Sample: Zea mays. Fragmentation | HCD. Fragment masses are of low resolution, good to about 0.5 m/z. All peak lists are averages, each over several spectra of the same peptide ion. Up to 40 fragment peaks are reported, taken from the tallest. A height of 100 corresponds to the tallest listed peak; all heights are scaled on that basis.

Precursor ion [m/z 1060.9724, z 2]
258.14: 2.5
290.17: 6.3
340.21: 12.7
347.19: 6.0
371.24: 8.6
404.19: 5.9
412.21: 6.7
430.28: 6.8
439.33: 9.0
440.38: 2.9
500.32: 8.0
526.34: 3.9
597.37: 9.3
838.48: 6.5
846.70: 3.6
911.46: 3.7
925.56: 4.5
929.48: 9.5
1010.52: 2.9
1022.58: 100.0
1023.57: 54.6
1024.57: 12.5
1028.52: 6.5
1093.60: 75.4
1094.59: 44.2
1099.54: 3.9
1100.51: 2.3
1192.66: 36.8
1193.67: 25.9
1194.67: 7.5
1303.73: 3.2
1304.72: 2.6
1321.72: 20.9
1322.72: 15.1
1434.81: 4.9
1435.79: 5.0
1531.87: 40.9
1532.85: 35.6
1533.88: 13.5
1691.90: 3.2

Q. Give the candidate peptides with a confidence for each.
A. ADGGEC(+57.02)PLEVAPSGLAFC(+57.02)DR
Estimated confidence: 99%

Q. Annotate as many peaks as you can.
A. y_2 (290.17), b_5-H2O (412.21), b_5 (430.28), y_4 (597.37), y_7 (838.48), y_15 2+ (846.70), b_9-H2O (911.46), y_8 (925.56), b_9 (929.48), b_10-H2O (1010.52), y_9 (1022.58), y_9 iso1 (1023.57), b_10 (1028.52), y_10 (1093.60), y_10 iso1 (1094.59), b_11 (1099.54), b_11 iso1 (1100.51), y_11 (1192.66), y_11 iso1 (1193.67), y_12-H2O (1303.73), y_12 (1321.72), y_12 iso1 (1322.72), y_13 (1434.81), b_15-H2O (1435.79), y_14 (1531.87), y_14 iso1 (1532.85), y_15 (1691.90)

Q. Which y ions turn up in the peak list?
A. y2, y4, y7, y8, y9, y10, y11, y12, y13, y14 and y15.

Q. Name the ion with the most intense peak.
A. At m/z 1022.58: y_9, corresponding to the last 9 residues (PSGLAFCDR), charge 1+.

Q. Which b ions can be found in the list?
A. b5, b9, b10 and b11.

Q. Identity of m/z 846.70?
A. Ion: y_15 2+. m/z: 846.70. Corresponds to the last 15 residues (CPLEVAPSGLAFCDR), charge 2+.